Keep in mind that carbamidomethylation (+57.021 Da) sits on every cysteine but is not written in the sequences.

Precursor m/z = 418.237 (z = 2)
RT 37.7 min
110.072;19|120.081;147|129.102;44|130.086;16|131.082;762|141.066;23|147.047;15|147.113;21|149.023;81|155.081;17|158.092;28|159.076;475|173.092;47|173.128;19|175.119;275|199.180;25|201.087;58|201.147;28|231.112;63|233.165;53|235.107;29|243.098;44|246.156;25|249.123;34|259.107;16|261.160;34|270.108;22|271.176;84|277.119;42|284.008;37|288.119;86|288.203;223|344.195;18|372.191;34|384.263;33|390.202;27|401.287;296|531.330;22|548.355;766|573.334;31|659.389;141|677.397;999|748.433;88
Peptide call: SAEFLLR
Posterior probability: 0.99
Not ruled out: nothing close
Mods: none
Calculated mass: 834.4600 Da
Explained intensity: 90%
Source protein: Calpain-13 (CAPN13, Q6MZZ7)
Protein positions: 466-472
Organism: Homo sapiens
Neutral mass: 834.459 Da
Marked peaks: {"y5": 677.397, "y4": 548.355, "a2": 131.082, "b2": 159.076, "y3": 401.287, "y1": 175.119, "y2": 288.203, "imm. F": 120.081, "y5-H2O": 659.389, "y6": 748.433, "b3": 288.119, "y2-NH3": 271.176, "internal AE": 201.087, "internal FL-CO": 233.165, "internal AE-CO": 173.092, "internal EF": 277.119, "internal EF-CO": 249.123, "internal FL": 261.160, "internal EFL-H2O": 372.191, "y3-NH3": 384.263, "y1-NH3": 158.092, "internal EFL": 390.202, "b2-H2O": 141.066, "y4-NH3": 531.330, "b3-H2O": 270.108, "internal EF-H2O": 259.107}

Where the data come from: The sample was taken from Homo sapiens. Proteins were cut into peptides with trypsin. Fragmented using HCD.